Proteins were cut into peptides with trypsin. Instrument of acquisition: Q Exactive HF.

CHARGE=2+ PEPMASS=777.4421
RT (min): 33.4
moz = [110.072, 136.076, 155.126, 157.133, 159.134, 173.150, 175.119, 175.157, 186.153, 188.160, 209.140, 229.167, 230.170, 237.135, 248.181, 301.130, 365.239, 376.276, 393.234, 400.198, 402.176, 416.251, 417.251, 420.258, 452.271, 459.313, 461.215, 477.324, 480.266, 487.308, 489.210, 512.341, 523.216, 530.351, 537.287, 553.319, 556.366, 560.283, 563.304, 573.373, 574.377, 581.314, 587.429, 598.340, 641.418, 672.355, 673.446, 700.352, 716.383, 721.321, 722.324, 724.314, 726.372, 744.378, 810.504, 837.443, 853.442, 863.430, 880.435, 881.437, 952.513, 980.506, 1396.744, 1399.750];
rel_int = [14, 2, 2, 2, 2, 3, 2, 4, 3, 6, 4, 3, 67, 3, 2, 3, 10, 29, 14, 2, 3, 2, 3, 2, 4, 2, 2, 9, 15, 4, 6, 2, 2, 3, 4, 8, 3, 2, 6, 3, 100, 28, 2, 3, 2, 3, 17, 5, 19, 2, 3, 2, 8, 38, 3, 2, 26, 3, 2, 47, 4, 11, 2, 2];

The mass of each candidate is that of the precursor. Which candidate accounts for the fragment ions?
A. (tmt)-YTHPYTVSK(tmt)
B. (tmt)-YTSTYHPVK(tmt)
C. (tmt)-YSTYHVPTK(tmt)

Final answer: C, (tmt)-YSTYHVPTK(tmt).

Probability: 99%
Fragment matches: y1 at 376.28; y2 at 477.32; y3 at 574.38; y4 at 673.45; y5 at 810.50; b1 at 393.23; b2 at 480.27; b3 at 581.31; b4 at 744.38; b5 at 881.44; b6 at 980.51; y2-H2O at 459.31; y3-H2O at 556.37; b3-H2O at 563.30; b4-H2O at 726.37; b5-H2O at 863.43; a1 at 365.24; a2 at 452.27; a3 at 553.32; a4 at 716.38; a5 at 853.44; a6 at 952.51; int(HV-CO) at 209.14; int(HV) at 237.14; int(YH) at 301.13; int(YHV) at 400.20; int(TYH) at 402.18; int(STYH) at 489.21; H immonium at 110.07; Y immonium at 136.08; tag ion at 230.17